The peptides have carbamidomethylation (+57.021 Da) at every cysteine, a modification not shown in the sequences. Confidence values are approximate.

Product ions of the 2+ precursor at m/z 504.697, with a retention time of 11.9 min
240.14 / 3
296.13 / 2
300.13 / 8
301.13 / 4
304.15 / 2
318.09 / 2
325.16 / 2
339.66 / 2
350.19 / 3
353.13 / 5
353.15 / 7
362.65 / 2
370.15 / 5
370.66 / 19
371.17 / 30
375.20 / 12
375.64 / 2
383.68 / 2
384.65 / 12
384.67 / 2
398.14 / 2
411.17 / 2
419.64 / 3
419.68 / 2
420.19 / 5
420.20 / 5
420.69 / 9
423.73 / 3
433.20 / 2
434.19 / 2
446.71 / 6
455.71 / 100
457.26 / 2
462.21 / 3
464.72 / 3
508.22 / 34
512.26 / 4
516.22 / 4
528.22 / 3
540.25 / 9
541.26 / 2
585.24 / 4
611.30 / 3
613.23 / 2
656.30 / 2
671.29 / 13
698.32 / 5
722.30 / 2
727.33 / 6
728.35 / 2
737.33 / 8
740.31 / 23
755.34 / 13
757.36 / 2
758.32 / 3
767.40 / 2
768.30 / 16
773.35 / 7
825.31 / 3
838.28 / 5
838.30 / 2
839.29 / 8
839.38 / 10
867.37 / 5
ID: AVS[Phospho]YHASGH, near certain
Mods: phosphorylation on S3
Theoretical neutral mass: 1007.3862 Da
Matched intensity: 62%
Cleavages seen: 5 of 8
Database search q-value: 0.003
Source protein: Claudin-18 (CLDN18, P56856)
Protein positions: 208-216
Species: Homo sapiens
Peak labels: b3-H3PO4 = 240.14; internal-HAS = 296.13; y3 = 300.13; internal-YH = 301.13; y4-H2O = 353.15; y7-H3PO4(2+) = 370.66; y4 = 371.17; y7(2+) = 419.64; y8-H3PO4(2+) = 420.20; precursor-H3PO4(2+) = 455.71; y5 = 508.22; b5-H3PO4 = 540.25; b6-H3PO4 = 611.30; y6 = 671.29; b7-H3PO4 = 698.32; y7-H3PO4 = 740.31; b8-H3PO4 = 755.34; y7 = 838.28; y8-H3PO4 = 839.38

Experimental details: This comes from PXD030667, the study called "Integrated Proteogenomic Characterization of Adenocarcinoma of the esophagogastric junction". The sample was obtained from Homo sapiens. Proteolytic enzyme: trypsin. What were the spectra measured on? autoflex.